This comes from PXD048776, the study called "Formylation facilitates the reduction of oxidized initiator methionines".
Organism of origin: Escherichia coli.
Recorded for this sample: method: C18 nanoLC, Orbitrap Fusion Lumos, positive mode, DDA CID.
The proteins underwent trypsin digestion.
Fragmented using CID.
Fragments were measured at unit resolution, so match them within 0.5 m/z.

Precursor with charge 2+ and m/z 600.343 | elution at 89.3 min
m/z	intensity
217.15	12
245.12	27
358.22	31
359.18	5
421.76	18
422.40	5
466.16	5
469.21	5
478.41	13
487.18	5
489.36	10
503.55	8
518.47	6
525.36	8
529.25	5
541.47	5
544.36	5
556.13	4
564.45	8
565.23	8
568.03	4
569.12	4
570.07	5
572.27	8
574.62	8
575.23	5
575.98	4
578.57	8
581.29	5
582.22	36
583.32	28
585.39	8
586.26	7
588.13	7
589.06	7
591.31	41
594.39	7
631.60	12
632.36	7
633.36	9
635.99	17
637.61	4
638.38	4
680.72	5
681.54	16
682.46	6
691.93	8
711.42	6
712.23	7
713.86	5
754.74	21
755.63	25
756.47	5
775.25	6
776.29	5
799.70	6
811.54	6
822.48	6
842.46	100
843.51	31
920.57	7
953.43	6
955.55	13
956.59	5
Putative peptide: FPLKELNNPK (98%)
Formula: C56H90N14O15; Matched intensity: 41%; Bond coverage: 3 of 9; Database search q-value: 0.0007; Protein: H repeat-associated putative transposase YbfD (ybfD, P28916); Protein's organism: Escherichia coli; Order not shown by the fragments: F1-P2, K4-E5, L6-K10
Matched peaks: 217.15 = a2 | 245.12 = b2 | 358.22 = y3 or b3 | 421.76 = y7++ or b7++ | 478.41 = y8++ | 585.39 = y5 | 591.31 = parent-H2O++ | 711.42 = b6-NH3 | 842.46 = y7 | 843.51 = y7 isotope | 955.55 = y8